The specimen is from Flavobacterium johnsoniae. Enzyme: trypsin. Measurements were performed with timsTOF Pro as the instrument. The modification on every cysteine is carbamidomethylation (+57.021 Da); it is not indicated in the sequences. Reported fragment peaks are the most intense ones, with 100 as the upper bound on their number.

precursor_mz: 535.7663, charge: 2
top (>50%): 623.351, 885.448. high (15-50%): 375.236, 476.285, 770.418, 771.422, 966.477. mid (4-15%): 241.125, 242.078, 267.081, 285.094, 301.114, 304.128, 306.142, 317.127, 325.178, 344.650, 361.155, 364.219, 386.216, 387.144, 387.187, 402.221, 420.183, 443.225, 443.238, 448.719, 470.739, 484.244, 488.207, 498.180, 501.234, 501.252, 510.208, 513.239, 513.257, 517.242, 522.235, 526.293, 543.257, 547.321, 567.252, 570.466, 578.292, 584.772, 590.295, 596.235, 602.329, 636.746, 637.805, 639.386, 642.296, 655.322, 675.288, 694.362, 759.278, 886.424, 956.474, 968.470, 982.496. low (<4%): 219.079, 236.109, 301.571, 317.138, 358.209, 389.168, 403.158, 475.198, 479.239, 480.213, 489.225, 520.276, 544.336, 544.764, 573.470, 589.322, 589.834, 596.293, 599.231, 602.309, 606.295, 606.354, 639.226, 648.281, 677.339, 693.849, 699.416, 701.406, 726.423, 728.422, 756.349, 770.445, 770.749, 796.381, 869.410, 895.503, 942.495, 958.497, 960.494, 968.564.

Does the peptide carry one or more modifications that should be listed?
The answer is no.

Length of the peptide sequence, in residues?
The peptide has 9 residues.

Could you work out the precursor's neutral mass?
1069.518 Da, i.e. (m/z − 1.00728) × 2.

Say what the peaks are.
301.114 b3 | 358.209 y3-NH3 | 375.236 y3 | 443.225 y7 2+ | 476.285 y4 | 623.351 y5 | 770.418 y6 | 885.448 y7 | 956.474 y8

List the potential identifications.
- NADFFTLSR (99%)

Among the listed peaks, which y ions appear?
y3, y4, y5, y6, y7 and y8.

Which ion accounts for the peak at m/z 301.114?
The signal at m/z 301.114 corresponds to b3, namely the first 3 residues (NAD), charge 1+.

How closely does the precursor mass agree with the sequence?
The calculated m/z is 535.7669, so the error is -1.1 ppm.